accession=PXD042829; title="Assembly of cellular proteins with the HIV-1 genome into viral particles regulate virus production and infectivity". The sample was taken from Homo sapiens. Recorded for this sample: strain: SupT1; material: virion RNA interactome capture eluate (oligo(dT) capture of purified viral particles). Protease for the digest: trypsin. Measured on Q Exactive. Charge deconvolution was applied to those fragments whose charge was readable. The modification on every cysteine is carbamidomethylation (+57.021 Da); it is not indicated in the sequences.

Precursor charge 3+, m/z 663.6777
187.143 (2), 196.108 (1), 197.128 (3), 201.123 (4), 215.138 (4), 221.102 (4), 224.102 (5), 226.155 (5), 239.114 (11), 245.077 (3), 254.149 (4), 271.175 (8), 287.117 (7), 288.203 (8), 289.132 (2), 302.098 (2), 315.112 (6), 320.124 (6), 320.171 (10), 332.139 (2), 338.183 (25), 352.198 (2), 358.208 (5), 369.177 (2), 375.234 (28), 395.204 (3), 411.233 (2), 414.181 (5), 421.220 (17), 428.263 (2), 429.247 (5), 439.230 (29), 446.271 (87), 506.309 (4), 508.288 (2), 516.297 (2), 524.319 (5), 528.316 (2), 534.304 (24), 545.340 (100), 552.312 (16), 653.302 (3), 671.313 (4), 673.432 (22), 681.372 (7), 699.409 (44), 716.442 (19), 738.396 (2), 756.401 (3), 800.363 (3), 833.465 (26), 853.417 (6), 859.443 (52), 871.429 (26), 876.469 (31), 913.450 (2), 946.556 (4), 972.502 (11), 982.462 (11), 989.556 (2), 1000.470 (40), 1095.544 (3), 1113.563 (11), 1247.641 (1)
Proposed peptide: SLHTLFGDELCK(carb)VASLR (fairly high)
Mods: carbamylation on K12 | Chemical formula: C86H141N25O27S | Theoretical neutral mass: 1988.0149 Da | Error: -1.8 ppm | Cleavages seen: 13 of 16 | Organism: Bos taurus | Observed mass: 1988.011 Da | Residues whose order the peaks leave open: S1-L2, F6-G7, L16-R17
Fragment ions:
187.143 2 internal TL-CO
196.108 1 none
197.128 3 internal TL-H2O
201.123 4 b2
215.138 4 internal TL
221.102 4 internal HT-H2O
224.102 5 none
226.155 5 none
239.114 11 internal HT
245.077 3 internal DE
254.149 4 none
271.175 8 y2-NH3
287.117 7 none
288.203 8 y2
289.132 2 none
302.098 2 internal GDE
315.112 6 none
320.124 6 internal FGD
320.171 10 b3-H2O
332.139 2 internal CK(carb)
338.183 25 b3
352.198 2 internal LHT
358.208 5 y3-NH3
369.177 2 none
375.234 28 y3
395.204 3 none
411.233 2 a4
414.181 5 none
421.220 17 b4-H2O
428.263 2 y4-H2O
429.247 5 y4-NH3
439.230 29 b4
446.271 87 y4
506.309 4 none
508.288 2 none
516.297 2 none
524.319 5 a5
528.316 2 y5-NH3
534.304 24 b5-H2O
545.340 100 y5
552.312 16 b5
653.302 3 none
671.313 4 none
673.432 22 none
681.372 7 b6-H2O
699.409 44 y6-NH3
716.442 19 y6
738.396 2 b7-H2O
756.401 3 b7
800.363 3 none
833.465 26 none
853.417 6 b8-H2O
859.443 52 y7-NH3
871.429 26 b8
876.469 31 y7
913.450 2 none
946.556 4 none
972.502 11 none
982.462 11 b9-H2O
989.556 2 y8
1000.470 40 b9
1095.544 3 b10-H2O
1113.563 11 b10
1247.641 1 none